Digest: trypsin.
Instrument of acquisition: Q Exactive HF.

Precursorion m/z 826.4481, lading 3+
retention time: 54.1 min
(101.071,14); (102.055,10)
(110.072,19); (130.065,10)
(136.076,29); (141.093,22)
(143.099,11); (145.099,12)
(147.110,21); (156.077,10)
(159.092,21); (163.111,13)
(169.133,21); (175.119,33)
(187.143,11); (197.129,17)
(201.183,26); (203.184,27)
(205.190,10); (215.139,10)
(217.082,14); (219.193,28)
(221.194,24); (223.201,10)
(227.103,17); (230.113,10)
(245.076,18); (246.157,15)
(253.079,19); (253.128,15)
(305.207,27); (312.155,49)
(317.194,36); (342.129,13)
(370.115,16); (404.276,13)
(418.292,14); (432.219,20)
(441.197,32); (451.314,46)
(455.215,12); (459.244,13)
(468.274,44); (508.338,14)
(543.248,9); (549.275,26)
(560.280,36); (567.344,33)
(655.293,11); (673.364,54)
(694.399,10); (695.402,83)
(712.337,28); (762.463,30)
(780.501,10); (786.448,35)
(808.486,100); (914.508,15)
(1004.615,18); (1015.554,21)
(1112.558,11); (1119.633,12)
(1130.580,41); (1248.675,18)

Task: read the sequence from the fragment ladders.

Precursor at m/z 826.4481 and 3+, hence neutral mass 2476.322 Da.

y ladder, starting at 19.018 for water plus a proton, read from the C-terminus:
y1 175.119: +156.101 = R
y2 246.157: +71.038 = A
y3 317.194: +71.037 = A
y4 432.219: +115.025 = D
y5 560.280: +128.061 = Q
y6 673.364: +113.084 = L/I
y7 786.448: +113.084 = L/I
y8 914.508: +128.060 = Q
y9 1015.554: +101.046 = T
y10 1130.580: +115.026 = D
MH+ - last y ion: 1346.75 = a gap, not read here

b-ion ladder, read starting at the N-terminus, from a single proton (1.007):
b1 468.274: +467.267 = Y with the terminal +304.21
b2 567.344: +99.070 = V
b3 695.402: +128.058 = Q
b4 808.486: +113.084 = L/I
b6 1004.615: +196.129 = a gap (could be P + V, in either order)
b7 1119.633: +115.018 = D
b8 1248.675: +129.042 = E

From b 1248.675, y 1130.580 and the neutral mass: 99.08 = V

Sequence with mass gaps: (itraq8)-YVQL[196.129 Da]DEVDTQLLQDAAR. Mass does not tell L from I, so L stands for either.

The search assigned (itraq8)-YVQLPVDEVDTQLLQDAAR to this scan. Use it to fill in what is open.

PV accounts for the 196.129 gap (calc. 196.121).
Total: 2476.312 Da calculated, 2476.322 Da from the precursor.

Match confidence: 99%
Annotation:
ion	m/z
y1+	175.119
y2+	246.157
y3+	317.194
y4+	432.219
y5+	560.280
y6+	673.364
y7+	786.448
y8+	914.508
y9+	1015.554
y10+	1130.580
b1+	468.274
b2+	567.344
b3+	695.402
b4+	808.486
b6+	1004.615
b7+	1119.633
b8+	1248.675
y5-NH3+	543.248
y10-H2O+	1112.558
int(PV-CO)	169.133
int(PV)	197.129
int(DT)	217.082
int(TQ)	230.113
int(DE)	245.076
int(PVD)	312.155
int(PVDE)	441.197
int(PVDEVD)	655.293
Q immonium	101.071
E immonium	102.055
Y immonium	136.076